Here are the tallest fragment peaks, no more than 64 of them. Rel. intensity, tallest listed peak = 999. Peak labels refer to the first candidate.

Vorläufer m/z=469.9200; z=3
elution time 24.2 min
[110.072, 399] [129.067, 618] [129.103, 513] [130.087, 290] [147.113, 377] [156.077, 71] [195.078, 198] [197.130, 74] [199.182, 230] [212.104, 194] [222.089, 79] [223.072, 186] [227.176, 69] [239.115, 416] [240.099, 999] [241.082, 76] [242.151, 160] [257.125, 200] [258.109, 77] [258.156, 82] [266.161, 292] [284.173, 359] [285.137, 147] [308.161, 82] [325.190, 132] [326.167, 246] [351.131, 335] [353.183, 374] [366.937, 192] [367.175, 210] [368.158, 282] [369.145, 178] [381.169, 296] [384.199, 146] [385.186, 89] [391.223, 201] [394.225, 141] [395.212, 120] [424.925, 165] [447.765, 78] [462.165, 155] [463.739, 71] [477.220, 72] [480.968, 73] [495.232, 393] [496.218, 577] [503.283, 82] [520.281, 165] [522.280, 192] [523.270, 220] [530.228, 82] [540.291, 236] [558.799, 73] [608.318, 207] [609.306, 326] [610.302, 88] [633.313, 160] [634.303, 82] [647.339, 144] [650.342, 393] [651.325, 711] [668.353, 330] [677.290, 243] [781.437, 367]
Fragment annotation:
147.11  y1
284.17  y2
540.29  y4
668.35  y5
781.44  y6
391.22  y6 2+
447.77  y7 2+
257.13  b2
385.19  b3
129.10  y1-H2O
130.09  y1-NH3
266.16  y2-H2O
394.23  y3-H2O
522.28  y4-H2O
523.27  y4-NH3
651.33  y5-NH3
326.17  y5-NH3 2+
503.28  y8-NH3 2+
239.12  b2-H2O
240.10  b2-NH3
367.18  b3-H2O
368.16  b3-NH3
495.23  b4-H2O
496.22  b4-NH3
608.32  b5-H2O
609.31  b5-NH3
199.18  internal LL-CO
227.18  internal LL
242.15  internal QL
110.07  imm(H)
Ranking:
1. QQQQLLQQQHK at M+1, moderate, 80%
2. QQQQ[Deamidated]LLQQQHK, very low, 10%

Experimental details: Derived from Homo sapiens. The protein sample was treated with trypsin for digestion. Precursors were fragmented using HCD.